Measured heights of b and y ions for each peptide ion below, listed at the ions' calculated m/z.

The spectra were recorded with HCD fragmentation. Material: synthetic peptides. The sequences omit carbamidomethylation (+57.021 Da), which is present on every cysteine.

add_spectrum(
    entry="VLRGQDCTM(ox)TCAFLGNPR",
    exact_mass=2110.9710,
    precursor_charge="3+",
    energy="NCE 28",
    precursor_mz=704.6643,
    Mz=[443.24,703.39,556.32,774.43,934.46,1035.50,272.17,930.45,669.37,589.77,1077.48,829.40,539.24,1178.53,465.73,175.12,386.21,554.34,950.42,1182.54,467.73,369.26,278.66,352.20,213.16,415.20],
    relInt=[100.0,97.9,86.7,84.3,52.7,42.7,38.6,28.0,23.5,18.2,16.3,15.9,14.7,14.1,13.1,12.5,12.5,12.3,9.0,7.6,7.4,7.2,4.7,4.4,4.0,4.0],
    ion=["y4","y6","y5","y7","y8","y9","y2","b8","b6","b10(2+)","b9","b7","b9(2+)","b10","b8(2+)","y1","y3","b5","y16(2+)","y10","y8(2+)","b3","y5(2+)","y6(2+)","b2","b7(2+)"]
)

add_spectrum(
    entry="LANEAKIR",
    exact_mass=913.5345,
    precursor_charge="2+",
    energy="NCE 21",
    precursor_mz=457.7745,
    Mz=[365.71,401.23,730.42,299.17,185.13,487.34,175.12,616.38,428.21,801.46,740.43],
    relInt=[100.0,75.3,48.1,29.2,28.0,27.9,24.4,16.7,12.5,10.1,10.0],
    ion=["y6(2+)","y7(2+)","y6","b3","b2","y4","y1","y5","b4","y7","b7"]
)

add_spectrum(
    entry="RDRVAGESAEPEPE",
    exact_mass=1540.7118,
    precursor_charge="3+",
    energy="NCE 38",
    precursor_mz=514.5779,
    Mz=[245.11,536.26,649.31,584.79,471.74,392.71,436.22,272.14,148.06,1071.52,428.24,942.48,328.19,214.62,299.67,784.41,871.44,655.36,598.34,264.16],
    relInt=[100.0,55.0,28.6,19.1,11.2,6.7,6.6,5.4,3.2,1.6,1.0,0.9,0.6,0.5,0.4,0.4,0.3,0.2,0.1,0.1],
    ion=["y2","b10(2+)","b12(2+)","b11(2+)","b9(2+)","b7(2+)","b8(2+)","b2","y1","b10","b3","b9","b6(2+)","b3(2+)","b5(2+)","b7","b8","b6","b5","b4(2+)"]
)

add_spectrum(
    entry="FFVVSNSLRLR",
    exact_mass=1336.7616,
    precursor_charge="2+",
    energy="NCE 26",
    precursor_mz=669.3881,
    Mz=[175.12,295.14,394.21,1163.66,845.50,522.32,944.56,288.20,493.28,1043.63,1050.57],
    relInt=[100.0,85.8,63.4,37.9,29.1,22.9,19.8,17.2,16.1,13.5,11.6],
    ion=["y1","b2","b3","b10","y7","y9(2+)","y8","y2","b4","y9","b9"]
)

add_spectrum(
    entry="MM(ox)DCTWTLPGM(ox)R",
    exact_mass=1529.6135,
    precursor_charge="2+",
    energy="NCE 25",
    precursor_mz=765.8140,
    Mz=[476.23,1252.54,690.36,876.44,589.31,977.49,279.08,1055.40,1137.52,394.11,554.14,379.18,175.12,700.29,655.19,942.32],
    relInt=[100.0,27.8,26.1,20.1,18.5,13.5,12.7,10.3,9.7,8.8,5.8,4.8,2.8,2.7,2.5,2.2],
    ion=["y4","y10","y6","y7","y5","y8","b2","b8","y9","b3","b4","y3","y1","y11(2+)","b5","b7"]
)